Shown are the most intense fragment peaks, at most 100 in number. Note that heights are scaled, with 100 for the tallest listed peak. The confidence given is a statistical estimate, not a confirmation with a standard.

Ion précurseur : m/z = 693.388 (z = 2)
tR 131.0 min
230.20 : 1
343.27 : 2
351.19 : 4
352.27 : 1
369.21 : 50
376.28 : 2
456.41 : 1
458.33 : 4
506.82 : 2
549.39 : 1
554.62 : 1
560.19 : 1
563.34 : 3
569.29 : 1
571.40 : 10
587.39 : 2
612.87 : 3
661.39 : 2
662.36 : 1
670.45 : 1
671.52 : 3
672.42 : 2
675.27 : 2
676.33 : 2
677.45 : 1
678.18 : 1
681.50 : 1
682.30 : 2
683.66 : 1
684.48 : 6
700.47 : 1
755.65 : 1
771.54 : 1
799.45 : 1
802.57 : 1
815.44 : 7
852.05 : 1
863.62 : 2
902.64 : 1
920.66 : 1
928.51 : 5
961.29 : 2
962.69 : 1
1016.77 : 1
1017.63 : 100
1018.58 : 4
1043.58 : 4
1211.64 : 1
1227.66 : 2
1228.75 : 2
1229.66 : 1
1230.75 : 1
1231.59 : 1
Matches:
1) [+229.1629]-IIDLSMDPPR (prob. 99%)
PTMs: a TMT 6/10/11-plex tag on the N-terminus
Chemical formula: C58[13C]4H105N14[15N]O18S
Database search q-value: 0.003
Source protein: Negative elongation factor E (NELFE, P18615)
Residues: 286-295
Species: Homo sapiens
Neutral mass: 1384.761 Da
Termini: one end was not made by the enzyme
Stretches of unproven order: I2-D3, S5-D7, P8-R10
Ion assignments:
1017.63	b7+
369.21	y3+
571.40	b3+
815.44	y7+
684.48	b4+
351.19	y3-H2O+
1043.58	y9+
1018.58	b7+ M+1
343.27	b1+

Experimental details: The sample under study is from Homo sapiens. The sample: run type: fraction series; strain: Jurkat; material: cells; health: T-cell acute lymphoblastic leukemia cell line; time: 4 hours; tmt channels: vehicle (DMSO) x3, ALV1 1 µM, ALV2 1 µM; fraction: 15. Digestion of the proteins employed trypsin. The instrument was Orbitrap Fusion Lumos, and the fragmentation method was CID. Fragments were measured at unit resolution, so match them within 0.5 m/z.